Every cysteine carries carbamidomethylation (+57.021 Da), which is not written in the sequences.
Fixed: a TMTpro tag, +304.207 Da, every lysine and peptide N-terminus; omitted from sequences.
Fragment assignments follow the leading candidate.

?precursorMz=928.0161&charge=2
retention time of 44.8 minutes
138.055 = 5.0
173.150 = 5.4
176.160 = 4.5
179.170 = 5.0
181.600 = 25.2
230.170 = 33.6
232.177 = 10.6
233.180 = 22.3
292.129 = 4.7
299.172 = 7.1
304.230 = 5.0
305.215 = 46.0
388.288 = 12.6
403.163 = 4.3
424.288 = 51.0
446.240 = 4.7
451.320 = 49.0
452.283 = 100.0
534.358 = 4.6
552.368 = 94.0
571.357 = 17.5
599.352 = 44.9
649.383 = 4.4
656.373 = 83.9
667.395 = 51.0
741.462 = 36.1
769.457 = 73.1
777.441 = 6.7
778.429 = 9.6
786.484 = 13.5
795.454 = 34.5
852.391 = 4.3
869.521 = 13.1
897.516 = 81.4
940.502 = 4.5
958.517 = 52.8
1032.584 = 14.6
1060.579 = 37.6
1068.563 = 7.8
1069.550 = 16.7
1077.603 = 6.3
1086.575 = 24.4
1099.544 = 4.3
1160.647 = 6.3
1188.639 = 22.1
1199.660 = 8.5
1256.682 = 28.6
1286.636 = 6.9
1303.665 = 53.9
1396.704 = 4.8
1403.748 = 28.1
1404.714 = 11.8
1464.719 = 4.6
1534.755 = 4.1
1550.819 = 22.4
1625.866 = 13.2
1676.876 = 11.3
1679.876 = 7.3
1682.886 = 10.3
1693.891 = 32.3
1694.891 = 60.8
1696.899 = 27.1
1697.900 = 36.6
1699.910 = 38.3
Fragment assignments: 292.129: QY internal; 299.172: GLQ internal; 305.215: intact tag; 424.288: a1; 446.240: FGLQ internal; 451.320: y1; 452.283: b1; 534.358: y2-18; 552.368: y2; 571.357: a2; 599.352: b2; 649.383: y3-18; 656.373: b3; 667.395: y3; 741.462: a4; 769.457: b4; 777.441: y4-18; 778.429: y4-17; 795.454: y4; 869.521: a5; 897.516: b5; 940.502: y5-18; 958.517: y5; 1032.584: a6; 1060.579: b6; 1068.563: y6-18; 1069.550: y6-17; 1086.575: y6; 1160.647: a7; 1188.639: b7; 1199.660: y7; 1256.682: y8; 1286.636: b8-17; 1303.665: b8; 1403.748: y9; 1404.714: b9
Putative peptide: FFGLQYQDTK
Probability correct: 0.99
Chemical formula: C75[13C]14H133N15[15N]4O23 | Calculated monoisotopic mass: 1854.0173 Da | Precursor error: +0.2 ppm | Explained intensity: 72% | Bond coverage: 9 of 9 | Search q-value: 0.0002 | Source protein: Moesin (Msn, P26041) | Residues: 44-53 | Taxon: Mus musculus | Termini: one end was not made by the enzyme

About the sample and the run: The sample was obtained from Mus musculus. Sample conditions: multiplex: pooled TMTpro-16plex channels of mixed experimental conditions. Peptides were produced with trypsin as the protease. Acquisition: HCD on Orbitrap Eclipse.